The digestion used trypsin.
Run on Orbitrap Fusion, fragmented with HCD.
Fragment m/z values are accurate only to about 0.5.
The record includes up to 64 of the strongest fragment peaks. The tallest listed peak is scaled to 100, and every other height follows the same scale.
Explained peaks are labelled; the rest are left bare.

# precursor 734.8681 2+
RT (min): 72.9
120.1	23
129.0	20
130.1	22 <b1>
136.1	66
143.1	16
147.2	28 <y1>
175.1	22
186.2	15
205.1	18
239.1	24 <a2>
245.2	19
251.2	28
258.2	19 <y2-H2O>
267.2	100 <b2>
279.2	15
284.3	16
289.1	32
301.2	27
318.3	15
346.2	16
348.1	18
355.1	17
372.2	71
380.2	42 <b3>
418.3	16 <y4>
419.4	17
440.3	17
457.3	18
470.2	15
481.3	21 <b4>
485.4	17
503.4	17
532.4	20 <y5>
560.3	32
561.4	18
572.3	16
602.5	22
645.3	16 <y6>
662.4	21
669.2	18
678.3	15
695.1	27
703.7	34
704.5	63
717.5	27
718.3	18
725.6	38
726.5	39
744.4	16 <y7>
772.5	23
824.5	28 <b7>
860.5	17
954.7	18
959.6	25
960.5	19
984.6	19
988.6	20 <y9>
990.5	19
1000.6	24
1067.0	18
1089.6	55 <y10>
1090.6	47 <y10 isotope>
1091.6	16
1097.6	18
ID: (fo)-THLTEDVINAAEK
Reliability: 80%
Alternative assignments: T(fo)HLTEDVINAAEK [5%]; something else [15%]
Same sequence; the site is what is uncertain.
Neutral mass: 1467.722 Da